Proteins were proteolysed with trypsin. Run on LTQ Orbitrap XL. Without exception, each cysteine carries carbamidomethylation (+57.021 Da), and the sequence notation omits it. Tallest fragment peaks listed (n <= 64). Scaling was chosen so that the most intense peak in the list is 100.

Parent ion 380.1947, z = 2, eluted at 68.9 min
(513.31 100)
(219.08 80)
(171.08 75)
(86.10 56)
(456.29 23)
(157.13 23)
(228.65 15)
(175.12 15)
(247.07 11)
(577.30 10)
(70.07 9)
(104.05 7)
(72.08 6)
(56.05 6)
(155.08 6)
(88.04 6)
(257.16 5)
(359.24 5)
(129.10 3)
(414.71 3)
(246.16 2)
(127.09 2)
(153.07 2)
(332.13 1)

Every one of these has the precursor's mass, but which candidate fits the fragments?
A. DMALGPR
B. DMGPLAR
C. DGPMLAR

DMGPLAR, option B.

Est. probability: 99%
Explained peaks:
70.07  imm P
86.10  imm L/I
88.04  a1
104.05  imm M
127.09  int(GP-CO)
155.08  int(GP)
175.12  y1
219.08  a2
228.65  y4++
246.16  y2
247.07  b2
257.16  y5++
359.24  y3
456.29  y4
513.31  y5